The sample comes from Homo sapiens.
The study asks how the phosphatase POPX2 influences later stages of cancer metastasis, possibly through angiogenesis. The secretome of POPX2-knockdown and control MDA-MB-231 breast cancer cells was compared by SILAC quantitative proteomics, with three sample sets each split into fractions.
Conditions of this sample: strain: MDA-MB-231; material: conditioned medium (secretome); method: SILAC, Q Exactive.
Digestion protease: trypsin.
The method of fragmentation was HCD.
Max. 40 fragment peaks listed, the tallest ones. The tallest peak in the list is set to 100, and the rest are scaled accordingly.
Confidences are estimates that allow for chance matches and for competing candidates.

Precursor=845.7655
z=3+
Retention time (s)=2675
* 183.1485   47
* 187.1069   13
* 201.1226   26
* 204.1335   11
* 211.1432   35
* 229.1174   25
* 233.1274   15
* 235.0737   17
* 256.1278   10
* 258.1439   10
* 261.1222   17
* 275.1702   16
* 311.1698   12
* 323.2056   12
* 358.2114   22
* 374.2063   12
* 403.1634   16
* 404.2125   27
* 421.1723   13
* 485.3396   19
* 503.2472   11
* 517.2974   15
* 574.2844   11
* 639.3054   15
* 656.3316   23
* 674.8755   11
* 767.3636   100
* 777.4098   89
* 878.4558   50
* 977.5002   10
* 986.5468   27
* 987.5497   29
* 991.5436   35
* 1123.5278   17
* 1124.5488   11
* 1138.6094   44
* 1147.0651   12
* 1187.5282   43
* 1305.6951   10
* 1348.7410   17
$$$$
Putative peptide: SVSM[Oxidation]PPKGDSGQPLFLTPYIEAGK
Est. probability: 0.90
Next best: -
Chemical formula: C114H179N27O36S
Monoisotopic mass: 2534.2727 Da
Precursor mass error: +0.8 ppm
Share of listed intensity explained: 67%
Bond coverage: 11 of 23
Protein match: Probable serine carboxypeptidase CPVL (CPVL, Q9H3G5)
Protein positions: 30-53
Taxon: Homo sapiens
Stretches of unproven order: S1-V2, S3-M4, P5-Q12, P13-L14, P18-Y19, G23-K24
Peak assignments:
204.1335,y2
275.1702,y3
404.2125,y4
517.2974,y5
777.4098,y7
878.4558,y8
991.5436,y9
1138.6094,y10
1348.7410,y12
674.8755,y12++
187.1069,b2
421.1723,b4
1187.5282,b12
258.1439,y3-NH3
256.1278,b3-H2O
403.1634,b4-H2O
1123.5278,b12-CH4SO
183.1485,internal-PL-CO
211.1432,internal-PL
233.1274,internal-PY-CO
235.0737,internal-SM[Oxidation]
261.1222,internal-PY
323.2056,internal-PPK
358.2114,internal-PLF
374.2063,internal-PYI
503.2472,internal-PYIE
574.2844,internal-PYIEA